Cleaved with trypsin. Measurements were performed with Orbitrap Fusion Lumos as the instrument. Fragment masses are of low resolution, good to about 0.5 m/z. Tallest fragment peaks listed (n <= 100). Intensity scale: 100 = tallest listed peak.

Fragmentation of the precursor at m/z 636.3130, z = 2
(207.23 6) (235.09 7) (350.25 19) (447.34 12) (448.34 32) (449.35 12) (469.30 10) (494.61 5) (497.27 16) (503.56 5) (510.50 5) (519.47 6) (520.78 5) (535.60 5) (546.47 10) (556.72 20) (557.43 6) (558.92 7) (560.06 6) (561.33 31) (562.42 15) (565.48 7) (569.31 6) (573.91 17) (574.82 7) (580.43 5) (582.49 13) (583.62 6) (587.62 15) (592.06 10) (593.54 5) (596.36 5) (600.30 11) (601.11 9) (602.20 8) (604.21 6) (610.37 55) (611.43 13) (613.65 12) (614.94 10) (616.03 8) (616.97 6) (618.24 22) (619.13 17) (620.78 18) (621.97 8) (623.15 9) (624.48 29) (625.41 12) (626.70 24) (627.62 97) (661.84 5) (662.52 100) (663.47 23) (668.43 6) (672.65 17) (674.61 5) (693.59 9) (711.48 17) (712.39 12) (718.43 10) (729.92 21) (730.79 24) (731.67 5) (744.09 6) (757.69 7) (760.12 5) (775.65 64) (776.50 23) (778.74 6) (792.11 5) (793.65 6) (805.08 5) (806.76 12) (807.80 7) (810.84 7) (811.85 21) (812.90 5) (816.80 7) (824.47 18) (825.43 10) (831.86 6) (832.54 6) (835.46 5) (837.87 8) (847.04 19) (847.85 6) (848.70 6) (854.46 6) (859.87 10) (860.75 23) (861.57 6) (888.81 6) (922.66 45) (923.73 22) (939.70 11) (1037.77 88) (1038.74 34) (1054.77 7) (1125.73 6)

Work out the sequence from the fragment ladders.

Precursor: m/z 636.3130; charge: 2+; neutral mass: 1270.611 Da.

Reading the y ions from the C-terminus, with water plus a proton (19.018) as the start:
y(n) 448.34: +429.32 = a gap, not read here
y(n) 561.33: +112.99 = L/I
y(n) 662.52: +101.19 = T
y(n) 775.65: +113.13 = L/I
y(n) 922.66: +147.01 = F
y(n) 1037.77: +115.11 = D
Beyond the last y ion, up to the whole peptide (MH+): 233.85 = a gap, not read here

The b ions, taken from the N-terminus, build up from a proton (1.007):
b(n) 235.09: +234.08 = a gap, not read here
b(n) 350.25: +115.16 = D
b(n) 497.27: +147.02 = F
b(n) 610.37: +113.10 = L/I
b(n) 711.48: +101.11 = T
b(n) 824.47: +112.99 = L/I
b(n) 939.70: +115.23 = D
b(n) 1054.77: +115.07 = D
b(n) 1125.73: +70.96 = A
From the last b ion up to MH+ less water: 127.88 = K/Q

Sequence with mass gaps: [234.08]DFLTLDDA(K/Q). L stands for leucine or isoleucine, which have the same mass.

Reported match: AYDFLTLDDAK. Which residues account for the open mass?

Gap 234.08 -> AY (234.100)
The peptide's calculated mass is 1270.608 Da.

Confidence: 0.99
What each peak is:
| m/z | ion |
|---|---|
| 448.34 | y(4) |
| 561.33 | y(5) |
| 662.52 | y(6) |
| 775.65 | y(7) |
| 922.66 | y(8) |
| 1037.77 | y(9) |
| 235.09 | b(2) |
| 350.25 | b(3) |
| 497.27 | b(4) |
| 610.37 | b(5) |
| 711.48 | b(6) |
| 824.47 | b(7) |
| 939.70 | b(8) |
| 1054.77 | b(9) |
| 1125.73 | b(10) |
| 693.59 | b(6)-H2O |
| 207.23 | a(2) |
| 469.30 | a(4) |
| 627.62 | precursor-H2O^2+ |
| 449.35 | y(4) isotope |
| 562.42 | y(5) isotope |
| 611.43 | b(5) isotope |
| 663.47 | y(6) isotope |
| 776.50 | y(7) isotope |
| 825.43 | b(7) isotope |
| 923.73 | y(8) isotope |
| 1038.74 | y(9) isotope |